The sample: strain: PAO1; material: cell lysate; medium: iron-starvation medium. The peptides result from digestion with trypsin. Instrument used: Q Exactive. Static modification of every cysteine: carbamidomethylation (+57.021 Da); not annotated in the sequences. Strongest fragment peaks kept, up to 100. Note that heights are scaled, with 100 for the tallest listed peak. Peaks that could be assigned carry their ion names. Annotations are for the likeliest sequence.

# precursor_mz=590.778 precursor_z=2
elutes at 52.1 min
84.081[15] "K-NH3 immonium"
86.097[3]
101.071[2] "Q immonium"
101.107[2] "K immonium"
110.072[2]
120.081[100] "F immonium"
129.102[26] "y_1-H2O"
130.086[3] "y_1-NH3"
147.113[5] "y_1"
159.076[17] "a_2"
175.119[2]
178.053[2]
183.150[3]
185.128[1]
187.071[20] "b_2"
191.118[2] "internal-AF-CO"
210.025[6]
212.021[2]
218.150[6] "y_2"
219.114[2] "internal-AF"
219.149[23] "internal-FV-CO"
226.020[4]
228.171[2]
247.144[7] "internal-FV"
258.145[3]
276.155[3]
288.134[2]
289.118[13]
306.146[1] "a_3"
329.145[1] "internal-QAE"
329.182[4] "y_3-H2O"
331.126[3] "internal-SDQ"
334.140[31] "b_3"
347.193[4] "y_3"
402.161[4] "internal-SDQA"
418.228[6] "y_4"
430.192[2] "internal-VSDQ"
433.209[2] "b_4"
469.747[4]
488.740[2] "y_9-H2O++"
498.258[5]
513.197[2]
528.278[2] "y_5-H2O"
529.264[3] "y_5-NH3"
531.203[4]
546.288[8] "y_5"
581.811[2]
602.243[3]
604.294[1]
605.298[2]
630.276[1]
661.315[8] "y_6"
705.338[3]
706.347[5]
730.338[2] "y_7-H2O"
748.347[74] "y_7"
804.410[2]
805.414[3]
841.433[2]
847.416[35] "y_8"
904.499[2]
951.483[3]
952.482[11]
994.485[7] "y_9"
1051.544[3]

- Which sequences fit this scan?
  - DAFVSDQAEAK: 0.99